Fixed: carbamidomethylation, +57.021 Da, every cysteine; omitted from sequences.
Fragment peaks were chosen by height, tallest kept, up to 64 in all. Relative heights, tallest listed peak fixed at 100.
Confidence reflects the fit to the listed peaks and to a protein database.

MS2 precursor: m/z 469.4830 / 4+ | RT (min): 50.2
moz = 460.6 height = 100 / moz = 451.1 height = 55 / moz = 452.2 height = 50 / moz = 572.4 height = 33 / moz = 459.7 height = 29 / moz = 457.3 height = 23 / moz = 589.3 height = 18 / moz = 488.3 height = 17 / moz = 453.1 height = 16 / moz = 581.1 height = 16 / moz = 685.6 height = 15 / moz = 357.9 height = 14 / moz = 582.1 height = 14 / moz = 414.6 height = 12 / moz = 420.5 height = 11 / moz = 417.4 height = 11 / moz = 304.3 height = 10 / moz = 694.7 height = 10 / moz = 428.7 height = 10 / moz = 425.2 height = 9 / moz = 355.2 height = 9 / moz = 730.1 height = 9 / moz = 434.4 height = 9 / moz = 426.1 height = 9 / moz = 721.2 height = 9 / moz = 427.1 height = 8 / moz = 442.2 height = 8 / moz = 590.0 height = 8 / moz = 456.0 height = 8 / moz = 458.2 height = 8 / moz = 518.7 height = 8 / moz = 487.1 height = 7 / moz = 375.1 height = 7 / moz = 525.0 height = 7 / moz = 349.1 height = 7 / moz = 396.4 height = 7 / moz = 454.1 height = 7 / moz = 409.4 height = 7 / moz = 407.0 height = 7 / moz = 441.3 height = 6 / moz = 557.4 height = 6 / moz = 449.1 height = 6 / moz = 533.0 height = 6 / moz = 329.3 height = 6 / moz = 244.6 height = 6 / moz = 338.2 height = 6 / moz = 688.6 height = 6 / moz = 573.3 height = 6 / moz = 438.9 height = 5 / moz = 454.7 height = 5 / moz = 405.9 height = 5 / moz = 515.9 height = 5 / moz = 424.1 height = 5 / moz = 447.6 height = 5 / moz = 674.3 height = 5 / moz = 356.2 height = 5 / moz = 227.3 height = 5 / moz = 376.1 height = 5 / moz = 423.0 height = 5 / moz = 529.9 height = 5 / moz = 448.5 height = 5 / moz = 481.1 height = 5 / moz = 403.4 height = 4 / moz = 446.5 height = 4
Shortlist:
* TCAYTNHTVLPEALER [85%]
Mods: only the fixed ones
Molecular formula: C80H127N23O27S
Theoretical neutral mass: 1873.8992 Da
Observed mass: 1873.903 Da
Stretches of unproven order: T1-Y4, T5-V9, P11-E12, E15-R16
Assigned peaks: 304.3 [y2+], 357.9 [y6++], 414.6 [y7++], 417.4 [y3+], 460.6 [y12+++], 488.3 [y4+], 572.4 [b10-H2O++], 685.6 [b12-H2O++], 694.7 [b12++], 721.2 [b13-H2O++], 730.1 [b13++]

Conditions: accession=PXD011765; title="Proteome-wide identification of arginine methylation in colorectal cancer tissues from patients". The analysed material came from Homo sapiens. Proteins were proteolysed with trypsin. Acquisition: CID on LTQ Orbitrap Velos. MS2 resolution: low (0.5 m/z tolerance).